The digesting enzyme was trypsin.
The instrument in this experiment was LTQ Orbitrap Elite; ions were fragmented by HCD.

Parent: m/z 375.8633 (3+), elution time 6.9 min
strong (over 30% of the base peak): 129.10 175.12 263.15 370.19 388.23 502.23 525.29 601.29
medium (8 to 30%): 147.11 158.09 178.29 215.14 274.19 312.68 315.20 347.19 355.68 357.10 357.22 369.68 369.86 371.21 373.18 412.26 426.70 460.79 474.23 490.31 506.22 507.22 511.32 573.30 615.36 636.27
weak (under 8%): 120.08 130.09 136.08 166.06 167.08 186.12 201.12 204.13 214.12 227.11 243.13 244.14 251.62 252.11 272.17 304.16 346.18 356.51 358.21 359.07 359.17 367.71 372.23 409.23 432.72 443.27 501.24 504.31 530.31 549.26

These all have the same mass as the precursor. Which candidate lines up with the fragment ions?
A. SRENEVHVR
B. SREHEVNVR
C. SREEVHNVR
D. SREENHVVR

C, peptide SREEVHNVR.

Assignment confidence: very strong
Marked peaks:
158.09: y1-NH3
175.12: y1
186.12: int. NV-CO
214.12: int. NV
227.11: b2-NH3
251.62: b4++
252.11: int. HN
263.15: y4++
274.19: y2
312.68: y5++
369.68: b6++
369.86: parent-H2O+++
370.19: parent-NH3+++
371.21: y3-NH3
373.18: b3
388.23: y3
426.70: b7++
432.72: y7-H2O++
474.23: a4
502.23: b4
525.29: y4
573.30: a5
601.29: b5